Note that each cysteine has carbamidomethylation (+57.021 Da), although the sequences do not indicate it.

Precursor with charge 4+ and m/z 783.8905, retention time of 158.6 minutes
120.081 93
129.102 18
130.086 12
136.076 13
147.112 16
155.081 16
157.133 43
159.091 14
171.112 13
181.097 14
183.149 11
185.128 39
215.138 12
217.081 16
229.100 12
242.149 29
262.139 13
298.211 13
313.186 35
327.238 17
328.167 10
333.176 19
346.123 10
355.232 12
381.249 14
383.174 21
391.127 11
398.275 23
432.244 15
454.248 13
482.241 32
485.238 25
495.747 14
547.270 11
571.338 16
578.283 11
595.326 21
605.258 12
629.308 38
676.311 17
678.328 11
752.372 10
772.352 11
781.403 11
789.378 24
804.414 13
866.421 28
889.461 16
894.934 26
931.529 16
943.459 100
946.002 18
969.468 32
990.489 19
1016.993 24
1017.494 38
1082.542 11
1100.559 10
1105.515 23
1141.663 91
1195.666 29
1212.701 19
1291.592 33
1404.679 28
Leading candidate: unidentified
Neutral mass: 3131.533 Da

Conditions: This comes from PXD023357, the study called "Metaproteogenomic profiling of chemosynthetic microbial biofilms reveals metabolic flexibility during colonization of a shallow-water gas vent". The sample: organism: microbial mat metagenome (Epsilon- and Gammaproteobacteria); material: filamentous microbial biofilm; setting: shallow-water marine gas vent, about 3 m depth; extract: total protein, Laemmli buffer and urea, in-gel trypsin digest; method: label-free nanoLC-MS/MS, C18, Q Exactive HF, data-dependent acquisition. Peptides were generated by digestion with trypsin.